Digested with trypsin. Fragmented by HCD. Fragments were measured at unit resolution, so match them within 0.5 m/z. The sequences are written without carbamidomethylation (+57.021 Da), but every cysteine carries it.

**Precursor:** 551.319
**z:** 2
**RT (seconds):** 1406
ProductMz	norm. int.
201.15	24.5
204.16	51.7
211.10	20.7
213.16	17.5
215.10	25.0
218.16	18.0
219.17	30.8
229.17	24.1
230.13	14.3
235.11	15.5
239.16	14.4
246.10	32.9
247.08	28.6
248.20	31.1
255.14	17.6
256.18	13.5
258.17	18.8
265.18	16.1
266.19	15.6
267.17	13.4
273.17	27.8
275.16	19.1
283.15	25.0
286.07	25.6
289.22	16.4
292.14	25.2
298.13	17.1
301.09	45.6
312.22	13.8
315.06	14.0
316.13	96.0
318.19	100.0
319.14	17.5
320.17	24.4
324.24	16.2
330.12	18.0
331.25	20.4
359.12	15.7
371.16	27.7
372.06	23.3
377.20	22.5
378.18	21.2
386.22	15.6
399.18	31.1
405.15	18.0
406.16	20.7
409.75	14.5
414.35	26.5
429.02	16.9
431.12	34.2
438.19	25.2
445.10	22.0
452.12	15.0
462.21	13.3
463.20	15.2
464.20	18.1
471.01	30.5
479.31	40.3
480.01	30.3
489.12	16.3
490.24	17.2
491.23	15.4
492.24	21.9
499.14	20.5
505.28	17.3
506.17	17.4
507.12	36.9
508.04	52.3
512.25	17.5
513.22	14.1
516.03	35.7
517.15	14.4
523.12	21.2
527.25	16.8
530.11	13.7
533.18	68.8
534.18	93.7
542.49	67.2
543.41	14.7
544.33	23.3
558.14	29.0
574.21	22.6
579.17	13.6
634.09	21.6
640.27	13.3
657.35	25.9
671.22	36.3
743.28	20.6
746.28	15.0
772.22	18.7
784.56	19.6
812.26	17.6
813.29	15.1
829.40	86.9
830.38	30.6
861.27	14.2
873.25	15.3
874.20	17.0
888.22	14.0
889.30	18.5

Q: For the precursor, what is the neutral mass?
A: In daltons, 1100.623, from (m/z − 1.00728) × 2.

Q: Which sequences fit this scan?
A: SGKGDLLINGK - 99%

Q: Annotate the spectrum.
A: 204.16 is y2, 255.14 is b3-H2O, 273.17 is b3, 318.19 is y3, 330.12 is b4, 431.12 is y4, 445.10 is b5, 479.31 is y9²⁺, 508.04 is y10²⁺, 542.49 is parent-H2O²⁺, 544.33 is y5, 558.14 is b6, 657.35 is y6, 671.22 is b7, 829.40 is y8, 830.38 is y8 isotope

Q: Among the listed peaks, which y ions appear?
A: y2, y3, y4, y5, y6, y8, y9 and y10.